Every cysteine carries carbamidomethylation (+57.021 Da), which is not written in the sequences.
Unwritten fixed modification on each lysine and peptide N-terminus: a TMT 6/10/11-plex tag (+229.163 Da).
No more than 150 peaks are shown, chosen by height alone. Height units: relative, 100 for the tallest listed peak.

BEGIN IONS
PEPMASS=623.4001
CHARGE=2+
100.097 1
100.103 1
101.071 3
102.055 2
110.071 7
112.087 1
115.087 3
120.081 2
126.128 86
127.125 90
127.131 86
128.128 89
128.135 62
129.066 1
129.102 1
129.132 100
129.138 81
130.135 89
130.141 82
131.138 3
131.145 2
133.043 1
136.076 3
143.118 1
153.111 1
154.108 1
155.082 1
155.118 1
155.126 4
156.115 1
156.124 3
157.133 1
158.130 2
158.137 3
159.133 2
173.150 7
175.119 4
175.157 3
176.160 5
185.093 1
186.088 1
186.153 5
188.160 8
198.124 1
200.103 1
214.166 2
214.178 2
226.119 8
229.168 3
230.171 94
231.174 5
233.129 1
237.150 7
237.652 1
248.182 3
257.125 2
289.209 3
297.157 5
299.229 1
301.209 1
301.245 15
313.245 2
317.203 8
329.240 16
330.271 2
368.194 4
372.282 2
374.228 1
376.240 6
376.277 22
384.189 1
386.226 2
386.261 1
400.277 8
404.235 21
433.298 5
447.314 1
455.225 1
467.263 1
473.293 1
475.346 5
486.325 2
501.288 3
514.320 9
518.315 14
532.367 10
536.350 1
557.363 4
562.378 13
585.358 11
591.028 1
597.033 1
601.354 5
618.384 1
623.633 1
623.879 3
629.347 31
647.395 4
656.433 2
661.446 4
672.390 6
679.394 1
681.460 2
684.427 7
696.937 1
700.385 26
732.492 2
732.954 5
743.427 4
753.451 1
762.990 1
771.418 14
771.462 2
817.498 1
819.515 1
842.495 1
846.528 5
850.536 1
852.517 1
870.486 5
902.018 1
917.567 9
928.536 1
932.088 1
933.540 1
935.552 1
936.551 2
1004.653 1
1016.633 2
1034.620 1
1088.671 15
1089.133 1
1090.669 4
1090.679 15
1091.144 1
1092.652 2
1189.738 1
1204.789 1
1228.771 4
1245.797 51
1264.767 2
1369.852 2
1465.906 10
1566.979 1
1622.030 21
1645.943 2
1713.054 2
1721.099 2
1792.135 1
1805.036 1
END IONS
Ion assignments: y1 at 376.277, y2 at 475.346, y3 at 562.378, y4 at 661.446, y6 at 846.528, y7 at 917.567, b1 at 329.240, b2 at 400.277, b3 at 514.320, b4 at 585.358, b5 at 684.427, b6 at 771.462, b6-H2O at 753.451, b7-H2O at 852.517, a1 at 301.245, a2 at 372.282, a3 at 486.325, a4 at 557.363, a5 at 656.433, parent at 1245.797, int ANA at 257.125, intact tag at 230.171, reporter at 126.128, reporter at 127.125, reporter at 127.131, reporter at 128.128, reporter at 128.135, reporter at 129.132, reporter at 129.138, reporter at 130.135, reporter at 130.141, reporter at 131.138, reporter at 131.145, intact tag iso1 at 231.174
Possible peptides:
  VANAVSVK - near certain, 99%
Modifications: only the fixed ones | Calculated mass: 1244.7858 Da | Matched intensity: 72% | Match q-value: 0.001 | Species: Homo sapiens | Order not shown by the fragments: none

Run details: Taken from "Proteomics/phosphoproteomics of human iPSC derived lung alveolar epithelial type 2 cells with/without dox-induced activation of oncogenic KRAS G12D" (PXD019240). Source organism: Homo sapiens. Proteins were subjected to digestion with trypsin. Acquisition was done on Q Exactive HF-X. Processing: isotope clusters collapsed and converted to charge 1; other peaks left as measured.